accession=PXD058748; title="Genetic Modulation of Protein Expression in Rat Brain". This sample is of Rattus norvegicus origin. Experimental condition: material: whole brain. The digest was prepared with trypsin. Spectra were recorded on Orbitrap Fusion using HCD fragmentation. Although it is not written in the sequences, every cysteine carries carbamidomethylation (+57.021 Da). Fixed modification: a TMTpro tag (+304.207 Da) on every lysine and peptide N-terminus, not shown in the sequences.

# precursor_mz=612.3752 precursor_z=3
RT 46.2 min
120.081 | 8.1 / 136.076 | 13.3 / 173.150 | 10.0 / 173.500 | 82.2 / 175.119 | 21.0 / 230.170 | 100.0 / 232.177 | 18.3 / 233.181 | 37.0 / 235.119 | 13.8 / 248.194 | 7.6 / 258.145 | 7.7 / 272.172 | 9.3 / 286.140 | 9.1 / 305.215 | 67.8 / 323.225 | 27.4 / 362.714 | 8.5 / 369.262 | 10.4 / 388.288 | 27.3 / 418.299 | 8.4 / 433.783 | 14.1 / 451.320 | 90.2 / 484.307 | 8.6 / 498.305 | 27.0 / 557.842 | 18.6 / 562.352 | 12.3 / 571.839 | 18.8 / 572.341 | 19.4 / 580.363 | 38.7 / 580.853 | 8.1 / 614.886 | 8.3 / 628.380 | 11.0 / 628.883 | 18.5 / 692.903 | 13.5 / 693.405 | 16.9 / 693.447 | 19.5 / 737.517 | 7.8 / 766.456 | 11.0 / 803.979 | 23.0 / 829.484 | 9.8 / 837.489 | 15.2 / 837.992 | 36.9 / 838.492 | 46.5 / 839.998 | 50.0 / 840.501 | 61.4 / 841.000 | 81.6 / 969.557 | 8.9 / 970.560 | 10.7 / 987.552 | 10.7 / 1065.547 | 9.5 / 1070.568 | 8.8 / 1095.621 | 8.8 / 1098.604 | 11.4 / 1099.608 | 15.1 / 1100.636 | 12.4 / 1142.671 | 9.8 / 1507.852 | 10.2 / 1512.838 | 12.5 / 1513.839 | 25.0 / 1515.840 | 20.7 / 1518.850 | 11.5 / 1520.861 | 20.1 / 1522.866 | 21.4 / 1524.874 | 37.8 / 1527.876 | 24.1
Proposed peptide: KEEFIEK (high, 99%)
Theoretical neutral mass: 1834.1022 Da
Precursor mass error: +0.9 ppm
Backbone bonds with an ion: 6 of 6
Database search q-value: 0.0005
Source protein: Coiled coil domain containing 88A (Ccdc88a, A0ABK0LW68)
Organism: Rattus norvegicus
Precursor neutral mass: 1834.104 Da
What each peak is: imm F (120.081), cleaved tag (305.215), b(1)^2+ (369.262), b(2)^2+ (433.783), y(1) (451.320), b(3)^2+ (498.305), y(2)-18 (562.352), b(4)^2+ (571.839), b(4)^2+ 13C (572.341), y(2) (580.363), b(5)^2+ (628.380), b(6)^2+ (692.903), b(6)^2+ 13C (693.405), y(3) (693.447), b(1) (737.517), y(5) (969.557), y(5) 13C (970.560), y(6) (1098.604), y(6) 13C (1099.608), b(4) (1142.671)